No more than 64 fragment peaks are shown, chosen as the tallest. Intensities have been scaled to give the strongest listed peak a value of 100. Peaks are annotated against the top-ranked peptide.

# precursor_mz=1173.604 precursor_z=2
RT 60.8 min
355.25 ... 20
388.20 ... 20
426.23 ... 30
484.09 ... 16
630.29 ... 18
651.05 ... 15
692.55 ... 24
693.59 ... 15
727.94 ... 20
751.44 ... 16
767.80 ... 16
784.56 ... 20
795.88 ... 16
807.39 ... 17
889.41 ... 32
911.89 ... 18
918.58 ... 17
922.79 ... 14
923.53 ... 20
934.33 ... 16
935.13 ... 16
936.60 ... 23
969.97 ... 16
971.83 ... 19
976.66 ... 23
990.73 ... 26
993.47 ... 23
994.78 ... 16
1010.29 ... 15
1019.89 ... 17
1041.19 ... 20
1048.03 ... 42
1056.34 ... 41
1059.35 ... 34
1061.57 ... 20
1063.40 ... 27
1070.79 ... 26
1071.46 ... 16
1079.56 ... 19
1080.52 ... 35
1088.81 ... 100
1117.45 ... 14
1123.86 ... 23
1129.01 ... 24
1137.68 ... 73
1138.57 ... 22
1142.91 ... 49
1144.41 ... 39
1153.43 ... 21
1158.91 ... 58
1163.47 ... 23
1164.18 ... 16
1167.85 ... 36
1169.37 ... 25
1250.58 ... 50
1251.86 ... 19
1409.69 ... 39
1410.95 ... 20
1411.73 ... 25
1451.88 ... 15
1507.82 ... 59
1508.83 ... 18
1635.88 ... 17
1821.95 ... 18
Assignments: 426.23: y4 | 993.47: y9 | 1080.52: y10 +S | 1137.68: y11 +G | 1250.58: y12 +L | 1507.82: y15 +GSL | 1635.88: y16 +Q | 1821.95: y17 +W | 1088.81: y20 2+ +PQE | 1079.56: b10-NH3 or y20-H2O 2+ | 1138.57: y11 13C | 1508.83: y15 13C
Assignment: VAPQEWQGSLLGSPYHLGPGPR - very likely
Mods: none; Calculated mass: 2345.1917 Da; Cleavages seen: 9 of 21; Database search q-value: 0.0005; Observed mass: 2345.193 Da; Specificity: one end was not made by the enzyme; Order taken from the database: V1-A2, P3-E5, G8-L10, P14-G18, P19-R22

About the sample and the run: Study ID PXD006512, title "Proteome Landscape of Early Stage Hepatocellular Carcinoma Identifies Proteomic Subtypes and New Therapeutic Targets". The sample comes from Homo sapiens. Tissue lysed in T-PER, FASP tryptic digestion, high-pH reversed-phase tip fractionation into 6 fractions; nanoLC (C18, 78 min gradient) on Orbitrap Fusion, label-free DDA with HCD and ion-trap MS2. Cleavage enzyme: trypsin. The peptide ions were fragmented by HCD; the mass spectrometer was Orbitrap Fusion. Fragment tolerance: 0.5 m/z.